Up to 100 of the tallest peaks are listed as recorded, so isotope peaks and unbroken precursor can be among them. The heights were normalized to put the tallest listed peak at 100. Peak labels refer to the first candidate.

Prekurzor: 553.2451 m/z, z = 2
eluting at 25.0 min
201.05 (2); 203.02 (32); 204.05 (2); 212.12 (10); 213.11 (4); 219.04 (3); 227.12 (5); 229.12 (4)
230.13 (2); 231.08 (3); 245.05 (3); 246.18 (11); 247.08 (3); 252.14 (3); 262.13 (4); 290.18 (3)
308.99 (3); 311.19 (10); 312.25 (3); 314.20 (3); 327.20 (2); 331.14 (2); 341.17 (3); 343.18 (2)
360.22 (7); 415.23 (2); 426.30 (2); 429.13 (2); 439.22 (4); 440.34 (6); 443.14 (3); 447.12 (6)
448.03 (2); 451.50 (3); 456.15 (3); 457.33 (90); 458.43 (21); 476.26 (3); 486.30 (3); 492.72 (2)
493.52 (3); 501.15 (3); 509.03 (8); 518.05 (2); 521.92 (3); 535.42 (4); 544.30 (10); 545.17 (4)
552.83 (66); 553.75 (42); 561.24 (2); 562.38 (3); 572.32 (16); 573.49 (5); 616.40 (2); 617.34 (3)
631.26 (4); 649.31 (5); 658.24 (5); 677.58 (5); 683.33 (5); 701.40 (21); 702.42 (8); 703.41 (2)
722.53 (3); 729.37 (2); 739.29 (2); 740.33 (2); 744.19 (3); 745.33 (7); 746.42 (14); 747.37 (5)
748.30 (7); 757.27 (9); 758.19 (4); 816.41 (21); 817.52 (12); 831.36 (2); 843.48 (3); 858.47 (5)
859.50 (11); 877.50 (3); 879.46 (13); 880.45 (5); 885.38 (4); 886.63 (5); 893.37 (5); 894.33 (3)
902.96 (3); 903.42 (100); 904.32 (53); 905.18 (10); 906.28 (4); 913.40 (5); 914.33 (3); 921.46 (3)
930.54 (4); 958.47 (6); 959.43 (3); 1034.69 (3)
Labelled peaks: y2 at 246.18, y3 at 360.22, y4 at 457.33, y5 at 572.32, y6 at 701.40, y7 at 816.41, y8 at 903.42, b2 at 203.02, b3 at 290.18, b6 at 649.31, b7 at 746.42, y3-NH3 at 343.18, y6-H2O at 683.33, y8-H2O at 885.38, b6-H2O at 631.26, a3 at 262.13, precursor-H2O^2 at 544.30, y4 M+1 at 458.43, y5 M+1 at 573.49, y6 M+1 at 702.42, b7 M+1 at 747.37, y7 M+1 at 817.52, y8 M+1 at 904.32
Interpretation: AMSDEDPNVK 99%
PTMs: none | Chemical formula: C44H72N12O19S | Calculated mass: 1104.4757 Da | Precursor error: -0.1 ppm | Explained intensity: 52% | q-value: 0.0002 | Measured neutral mass: 1104.476 Da

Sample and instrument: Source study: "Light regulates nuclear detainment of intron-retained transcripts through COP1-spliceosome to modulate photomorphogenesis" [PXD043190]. The sample derives from Arabidopsis thaliana. The sample: genotype: DCS6 overexpression (YFP tag); treatment: immunoprecipitation bait DCS6 (YFP tag). Protein digestion was performed with trypsin. The peptide ions were fragmented by HCD; the mass spectrometer was Orbitrap Fusion. Fragment masses are of low resolution, good to about 0.5 m/z.